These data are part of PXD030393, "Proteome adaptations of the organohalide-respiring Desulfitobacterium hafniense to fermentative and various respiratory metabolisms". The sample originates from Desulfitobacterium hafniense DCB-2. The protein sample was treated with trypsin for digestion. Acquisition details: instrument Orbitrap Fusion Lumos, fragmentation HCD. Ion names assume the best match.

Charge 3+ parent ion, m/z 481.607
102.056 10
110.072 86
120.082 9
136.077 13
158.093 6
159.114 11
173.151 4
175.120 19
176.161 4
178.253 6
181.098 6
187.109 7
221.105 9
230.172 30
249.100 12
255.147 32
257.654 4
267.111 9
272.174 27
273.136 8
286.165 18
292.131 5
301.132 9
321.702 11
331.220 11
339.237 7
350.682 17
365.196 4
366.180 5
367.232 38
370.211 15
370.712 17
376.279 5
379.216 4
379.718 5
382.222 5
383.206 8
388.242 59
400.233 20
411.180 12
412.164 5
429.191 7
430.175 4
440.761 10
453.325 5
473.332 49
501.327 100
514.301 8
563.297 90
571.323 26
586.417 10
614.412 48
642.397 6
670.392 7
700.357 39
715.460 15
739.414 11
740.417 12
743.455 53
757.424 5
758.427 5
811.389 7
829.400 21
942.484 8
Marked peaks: y1 (175.120); y2 (272.174); y3 (400.233); y4 (563.297); y5 (700.357); y5++ (350.682); y6 (829.400); y7 (942.484); b1 (331.220); b2 (388.242); b3 (501.327); b4 (614.412); b5 (743.455); b6++ (440.761); y1-NH3 (158.093); y2-NH3 (255.147); y3-H2O (382.222); y3-NH3 (383.206); y6-H2O (811.389); a3 (473.332); a4 (586.417); a5 (715.460); int. EH-H2O (249.100); int. EH (267.111); int. HY-CO (273.136); int. YQ (292.131); int. HY (301.132); int. EHY-H2O (412.164); int. HYQ (429.191); int. EHY (430.175); E immonium (102.056); H immonium (110.072); Y immonium (136.077); intact tag (230.172)
Leading candidate: (tmt)-TGILEHYQPR - 0.99
PTMs: a TMT 6/10/11-plex tag on the N-terminus
Molecular formula: C62[13C]4H104N17[15N]O18
Intensity explained: 75%
Bonds covered: 9 of 9
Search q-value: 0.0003
Cleavage: one end was not made by the enzyme
Order taken from the database: none